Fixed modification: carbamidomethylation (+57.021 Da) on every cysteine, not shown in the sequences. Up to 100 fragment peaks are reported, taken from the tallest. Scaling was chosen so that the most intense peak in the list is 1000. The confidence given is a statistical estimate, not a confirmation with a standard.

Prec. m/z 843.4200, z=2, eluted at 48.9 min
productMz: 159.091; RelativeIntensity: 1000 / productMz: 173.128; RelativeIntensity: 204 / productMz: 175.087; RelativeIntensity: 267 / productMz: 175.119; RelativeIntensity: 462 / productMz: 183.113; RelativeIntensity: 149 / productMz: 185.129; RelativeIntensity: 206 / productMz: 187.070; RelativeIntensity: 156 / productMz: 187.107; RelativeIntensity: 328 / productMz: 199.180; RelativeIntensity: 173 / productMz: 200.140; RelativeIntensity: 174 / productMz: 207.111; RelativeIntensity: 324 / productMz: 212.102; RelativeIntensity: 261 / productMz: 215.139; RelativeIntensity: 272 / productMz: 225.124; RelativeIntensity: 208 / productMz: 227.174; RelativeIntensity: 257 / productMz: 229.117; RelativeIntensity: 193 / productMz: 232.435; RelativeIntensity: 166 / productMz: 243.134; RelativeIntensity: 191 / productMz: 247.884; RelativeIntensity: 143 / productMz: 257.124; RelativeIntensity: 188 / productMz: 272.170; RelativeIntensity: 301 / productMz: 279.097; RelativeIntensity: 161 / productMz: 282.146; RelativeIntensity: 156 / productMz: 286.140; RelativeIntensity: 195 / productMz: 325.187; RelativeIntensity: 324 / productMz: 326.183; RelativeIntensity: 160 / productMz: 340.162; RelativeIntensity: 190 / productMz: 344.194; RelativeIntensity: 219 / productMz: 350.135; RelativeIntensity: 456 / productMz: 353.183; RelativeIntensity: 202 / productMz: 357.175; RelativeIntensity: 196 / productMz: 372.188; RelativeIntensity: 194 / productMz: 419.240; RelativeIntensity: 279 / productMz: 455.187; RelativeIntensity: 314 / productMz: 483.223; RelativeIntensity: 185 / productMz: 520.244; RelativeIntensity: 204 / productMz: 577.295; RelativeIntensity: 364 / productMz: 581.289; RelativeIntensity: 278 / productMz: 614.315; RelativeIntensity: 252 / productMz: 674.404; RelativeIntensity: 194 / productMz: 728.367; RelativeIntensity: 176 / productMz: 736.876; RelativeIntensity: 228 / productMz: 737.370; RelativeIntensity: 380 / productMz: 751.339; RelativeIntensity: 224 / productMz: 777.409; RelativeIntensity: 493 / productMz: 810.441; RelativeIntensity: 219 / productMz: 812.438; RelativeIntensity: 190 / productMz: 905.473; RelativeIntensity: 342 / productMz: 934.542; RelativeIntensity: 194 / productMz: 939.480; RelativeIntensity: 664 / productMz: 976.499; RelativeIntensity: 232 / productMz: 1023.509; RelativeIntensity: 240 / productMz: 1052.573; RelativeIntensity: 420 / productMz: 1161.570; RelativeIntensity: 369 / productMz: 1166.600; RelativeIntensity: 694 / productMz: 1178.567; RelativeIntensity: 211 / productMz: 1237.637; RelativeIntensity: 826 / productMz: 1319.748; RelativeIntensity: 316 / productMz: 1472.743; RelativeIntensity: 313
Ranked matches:
- FSDVANLEFLMFPR, 0.99
Chemical formula: C79H116N18O21S; Calculated monoisotopic mass: 1684.8283 Da; Precursor error: -1.7 ppm; Matched intensity: 31%; Bonds covered: 9 of 13; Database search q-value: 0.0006; Residues whose order the peaks leave open: F1-D3, F9-M11
Ion assignments: 175.119 = y1, 207.111 = a2, 272.170 = y2, 286.140 = int(DVA), 350.135 = b3, 357.175 = int(NLE), 419.240 = y3, 520.244 = b5, 810.441 = y6, 939.480 = y7, 1052.573 = y8, 1166.600 = y9, 1237.637 = y10

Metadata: Sample species: Nicotiana benthamiana. Experimental condition: material: leaf; treatment: biotin labelling; time: 30 min; extract: streptavidin enrichment of biotinylated proteins. Enzyme used for proteolysis: trypsin. Which instrument and fragmentation? Q Exactive and HCD.